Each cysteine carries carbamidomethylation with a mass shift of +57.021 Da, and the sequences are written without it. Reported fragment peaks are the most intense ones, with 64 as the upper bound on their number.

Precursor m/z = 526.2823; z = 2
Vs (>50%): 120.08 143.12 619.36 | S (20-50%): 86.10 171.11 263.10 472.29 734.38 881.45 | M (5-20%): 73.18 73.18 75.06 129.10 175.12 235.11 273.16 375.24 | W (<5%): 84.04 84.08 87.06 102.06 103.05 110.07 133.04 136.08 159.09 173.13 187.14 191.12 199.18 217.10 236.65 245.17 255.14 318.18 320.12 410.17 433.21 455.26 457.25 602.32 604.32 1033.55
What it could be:
  GIFDFPSIR - very high, 99%
Mods: none; Formula: C50H74N12O13; Theoretical neutral mass: 1050.5498 Da; Explained intensity: 87%; Bond coverage: 6 of 8; Order taken from the database: G1-I2, S7-I8
Annotation: {"immonium L/I": 86.10, "immonium F": 120.08, "a2": 143.12, "b2": 171.11, "y1": 175.12, "int FD-CO": 235.11, "y4++": 236.65, "int FD": 263.10, "b3": 318.18, "y3": 375.24, "int FDF": 410.17, "b4": 433.21, "y4-NH3": 455.26, "y4": 472.29, "y5-NH3": 602.32, "y5": 619.36, "y6": 734.38, "y7": 881.45}

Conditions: Sample organism: Nematostella vectensis. Enzymatic digestion was performed using trypsin. MS used: Q Exactive. Multiply charged fragments may be listed at their singly charged m/z, since the data were charge-deconvoluted.